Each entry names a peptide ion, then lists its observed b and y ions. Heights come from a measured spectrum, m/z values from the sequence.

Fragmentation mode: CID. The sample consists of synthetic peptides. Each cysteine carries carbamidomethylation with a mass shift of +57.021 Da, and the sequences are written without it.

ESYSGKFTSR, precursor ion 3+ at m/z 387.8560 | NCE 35
175.119=2.7 = y1
182.103=6.6 = y3^2+
217.082=0.7 = b2
255.637=20.1 = y4^2+
262.151=17.9 = y2
319.685=13.2 = y5^2+
326.650=0.5 = b6^2+
348.195=100.0 = y6^2+
363.199=59.9 = y3
380.145=0.2 = b3
391.711=24.1 = y7^2+
400.185=0.6 = b7^2+
467.177=20.5 = b4
473.243=12.5 = y8^2+
494.225=1.5 = b9^2+
510.267=30.9 = y4
516.759=2.9 = y9^2+
524.199=12.5 = b5
638.362=0.2 = y5
652.294=0.2 = b6
695.383=0.3 = y6
782.416=1.9 = y7
799.362=0.1 = b7

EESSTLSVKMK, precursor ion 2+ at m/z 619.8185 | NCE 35
259.092=10.4 = b2
278.153=19.8 = y2
346.124=2.9 = b3
353.220=1.0 = y6^2+
403.744=2.2 = y7^2+
406.248=41.7 = y3
433.157=1.2 = b4
447.260=7.7 = y8^2+
481.245=5.7 = b9^2+
490.776=74.9 = y9^2+
505.317=30.0 = y4
534.204=4.1 = b5
555.297=36.5 = y10^2+
592.349=100.0 = y5
647.288=4.3 = b6
705.433=47.6 = y6
734.320=3.7 = b7
806.480=29.2 = y7
833.389=7.4 = b8
893.512=27.6 = y8
961.484=3.7 = b9
980.544=68.2 = y9
1092.524=25.0 = b10
1109.587=1.8 = y10

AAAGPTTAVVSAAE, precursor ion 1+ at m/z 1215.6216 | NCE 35
368.193=0.7 = b5
469.241=1.0 = b6
476.235=0.6 = y5
570.288=4.5 = b7
575.304=1.0 = y6
641.325=10.8 = b8
646.341=1.3 = y7
740.394=25.6 = b9
747.388=1.8 = y8
839.462=55.2 = b10
848.436=0.4 = y9
926.494=32.5 = b11
945.489=5.4 = y10
997.531=73.6 = b12
1002.510=12.4 = y11
1068.568=100.0 = b13
1073.547=8.9 = y12
1144.584=0.4 = y13

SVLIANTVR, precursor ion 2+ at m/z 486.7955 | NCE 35
175.119=5.6 = y1
187.108=29.9 = b2
245.143=0.2 = y4^2+
274.187=7.8 = y2
280.661=0.1 = y5^2+
300.192=47.4 = b3
337.203=0.6 = y6^2+
375.235=5.1 = y3
393.745=91.2 = y7^2+
413.276=47.2 = b4
443.279=1.0 = y8^2+
484.313=0.4 = b5
489.278=0.5 = y4
560.315=100.0 = y5
598.356=3.1 = b6
673.399=64.0 = y6
699.404=4.8 = b7
786.483=86.2 = y7
798.472=3.4 = b8
885.552=0.1 = y8

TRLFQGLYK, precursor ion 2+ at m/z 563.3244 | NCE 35
258.156=4.0 = b2
310.176=32.2 = y2
352.198=1.0 = b6^2+
371.240=0.8 = b3
378.208=2.0 = y6^2+
408.740=2.9 = b7^2+
423.260=3.7 = y3
480.282=14.7 = y4
490.272=10.4 = b8^2+
512.801=2.4 = y8^2+
518.309=7.4 = b4
608.340=4.9 = y5
646.367=14.7 = b5
703.389=18.8 = b6
755.409=3.7 = y6
816.473=100.0 = b7
868.493=14.0 = y7
979.536=73.0 = b8

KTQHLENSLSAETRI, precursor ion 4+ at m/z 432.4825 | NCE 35
132.102=1.3 = y1
195.129=0.9 = y3^2+
203.455=0.1 = b5^3+
230.150=0.6 = b2
246.470=0.1 = b6^3+
248.137=0.8 = b4^2+
284.484=0.1 = b7^3+
288.203=5.9 = y2
304.679=3.6 = b5^2+
313.495=25.2 = b8^3+
351.189=0.2 = b9^3+
369.201=3.3 = b6^2+
380.200=0.5 = b10^3+
389.251=62.9 = y3
395.227=7.1 = y7^2+
403.879=5.0 = b11^3+
426.222=0.1 = b7^2+
438.743=0.4 = y8^2+
457.241=0.3 = y12^3+
480.576=5.6 = b13^3+
495.267=2.9 = b4
518.293=87.3 = y4
526.280=100.0 = b9^2+
532.609=39.4 = b14^3+
560.286=0.4 = y10^2+
569.796=95.1 = b10^2+
589.330=26.2 = y5
605.315=26.6 = b11^2+
669.836=3.1 = b12^2+
676.362=54.3 = y6
685.357=0.1 = y12^2+
720.360=0.1 = b13^2+
737.394=0.4 = b6
749.386=0.1 = y13^2+
789.446=0.1 = y7
851.437=0.1 = b7
938.469=0.1 = b8
1051.553=0.1 = b9
1119.564=0.1 = y10

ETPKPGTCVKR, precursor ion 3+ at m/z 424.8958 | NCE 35
152.111=0.1 = y2^2+
175.119=4.8 = y1
201.645=0.9 = y3^2+
231.098=8.8 = b2
277.153=0.4 = b5^2+
281.660=2.5 = y4^2+
303.214=2.8 = y2
328.150=0.3 = b3
332.184=1.1 = y5^2+
356.187=0.5 = b7^2+
360.695=2.0 = y6^2+
402.282=6.4 = y3
409.221=31.9 = y7^2+
436.203=0.6 = b8^2+
456.245=0.3 = b4
473.269=3.9 = y8^2+
521.795=100.0 = y9^2+
549.784=3.5 = b10^2+
562.313=1.1 = y4
572.319=2.9 = y10^2+
610.320=0.3 = b6
720.382=0.2 = y6
817.435=4.7 = y7
970.466=0.2 = b9

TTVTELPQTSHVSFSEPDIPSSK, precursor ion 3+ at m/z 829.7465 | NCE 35
234.145=0.1 = y2
266.160=0.2 = y5^2+
302.171=0.6 = b3
321.177=0.3 = y3
372.200=1.0 = y7^2+
403.219=1.7 = b4
418.230=8.0 = y4
480.238=0.2 = y9^2+
531.314=4.5 = y5
532.261=3.1 = b5
553.772=0.6 = y10^2+
597.288=0.3 = y11^2+
598.301=0.6 = b11^2+
645.345=5.4 = b6
646.341=1.7 = y6
647.836=0.8 = b12^2+
691.352=1.2 = b13^2+
715.352=1.6 = y13^2+
742.398=0.7 = b7
743.393=22.1 = y7
758.868=2.4 = y14^2+
764.886=3.2 = b14^2+
808.402=1.0 = b15^2+
809.391=16.9 = y15^2+
870.457=0.5 = b8
872.923=10.2 = b16^2+
873.421=8.3 = y16^2+
921.947=100.0 = y17^2+
959.468=5.9 = y9
971.504=0.8 = b9
978.963=49.3 = b18^2+
1043.010=28.1 = y19^2+
1058.536=0.4 = b10
1084.031=0.4 = b20^2+
1093.534=68.5 = y20^2+
1106.536=2.8 = y10
1127.547=0.2 = b21^2+
1143.068=43.3 = y21^2+
1171.063=0.4 = b22^2+
1193.568=3.8 = y11
1193.592=3.8 = y22^2+
1195.595=0.8 = b11
1292.637=0.7 = y12
1294.664=0.5 = b12
1381.696=0.6 = b13
1429.696=0.2 = y13
1516.728=0.1 = y14
1528.764=0.3 = b14
1615.796=0.2 = b15
1617.776=0.1 = y15
1744.839=0.6 = b16
1745.834=0.4 = y16
1842.887=0.1 = y17

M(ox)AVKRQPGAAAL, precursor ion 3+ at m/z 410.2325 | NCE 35
132.102=4.7 = y1
203.139=1.8 = y2
219.080=0.2 = b2
274.176=0.1 = y3
318.148=0.5 = b3
345.213=0.2 = y4
365.705=0.2 = b6^2+
392.227=0.4 = y8^2+
414.231=0.1 = b7^2+
442.742=0.1 = b8^2+
446.243=0.1 = b4
456.275=0.2 = y9^2+
478.261=1.1 = b9^2+
499.287=0.1 = y6
505.809=0.4 = y10^2+
513.779=14.2 = b10^2+
541.327=0.8 = y11^2+
549.298=100.0 = b11^2+
602.344=0.1 = b5
627.346=0.1 = y7
730.403=0.1 = b6
783.447=0.1 = y8
884.477=0.1 = b8
911.542=0.1 = y9

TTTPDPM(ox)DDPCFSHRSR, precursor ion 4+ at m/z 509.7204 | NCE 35
175.119=3.8 = y1
203.103=6.9 = b2
214.786=1.3 = y5^3+
262.151=1.8 = y2
278.159=0.7 = y4^2+
304.150=3.4 = b3
317.152=1.2 = y7^3+
321.675=1.3 = y5^2+
349.503=14.9 = y8^3+
387.845=3.5 = y9^3+
395.209=7.0 = y6^2+
401.203=1.7 = b4
418.252=3.5 = y3
426.188=4.3 = y10^3+
475.200=29.5 = y11^3+
475.225=29.5 = y7^2+
516.230=5.5 = b5
523.751=98.7 = y8^2+
555.311=1.5 = y4
581.265=13.1 = y9^2+
592.244=0.8 = b15^3+
611.926=100.0 = y15^3+
613.283=3.2 = b6
621.254=1.9 = b16^3+
638.778=39.1 = y10^2+
642.343=3.5 = y5
645.609=2.8 = y16^3+
712.296=8.2 = y11^2+
760.318=1.5 = b7
789.411=1.3 = y6
818.336=0.8 = y13^2+
866.862=0.7 = y14^2+
875.345=0.9 = b8
887.862=0.2 = b15^2+
931.378=0.1 = b16^2+
949.442=0.1 = y7
990.372=0.5 = b9

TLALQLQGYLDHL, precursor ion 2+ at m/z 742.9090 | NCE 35
215.139=4.7 = b2
269.161=5.4 = y2
286.176=18.9 = b3
384.188=10.7 = y3
399.260=12.8 = b4
423.211=0.2 = y7^2+
497.272=41.2 = y4
527.319=16.5 = b5
543.783=18.5 = y9^2+
600.325=20.7 = y10^2+
635.843=41.1 = y11^2+
640.403=26.4 = b6
660.335=24.4 = y5
677.362=22.7 = b12^2+
692.385=4.5 = y12^2+
717.357=100.0 = y6
768.461=25.1 = b7
825.483=9.6 = b8
845.415=63.3 = y7
958.499=83.2 = y8
988.546=21.3 = b9
1086.558=53.4 = y9
1101.630=8.5 = b10
1199.642=28.4 = y10
1216.657=4.9 = b11
1270.679=28.1 = y11
1353.716=0.3 = b12